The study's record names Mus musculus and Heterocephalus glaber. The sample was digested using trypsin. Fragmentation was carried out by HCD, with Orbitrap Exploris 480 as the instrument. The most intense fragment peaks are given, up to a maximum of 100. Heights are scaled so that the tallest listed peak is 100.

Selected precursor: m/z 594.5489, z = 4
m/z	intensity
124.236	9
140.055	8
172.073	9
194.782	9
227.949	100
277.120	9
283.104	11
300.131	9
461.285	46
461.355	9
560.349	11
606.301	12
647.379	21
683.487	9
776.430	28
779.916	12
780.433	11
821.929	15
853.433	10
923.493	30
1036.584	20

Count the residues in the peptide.
Residues: 21.

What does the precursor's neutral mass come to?
The calculation (m/z − 1.00728) × 4 returns 2374.166 Da.

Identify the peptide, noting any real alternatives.
NGQEIQM(+15.99)SGSKYIFESVGTKR
Reliability: near certain

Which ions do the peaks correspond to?
y4+ 461.285, y8+ 923.493, y7+ 776.430, y6+ 647.379, y9+ 1036.584, y14++ 779.916, y5+ 560.349, b3-NH3+ 283.104, y15++ 853.433, FE internal 277.120, b3+ 300.131, b2+ 172.073

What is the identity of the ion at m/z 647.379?
Assignment for m/z 647.379: y6+, i.e. the last 6 residues (SVGTKR), charge 1+.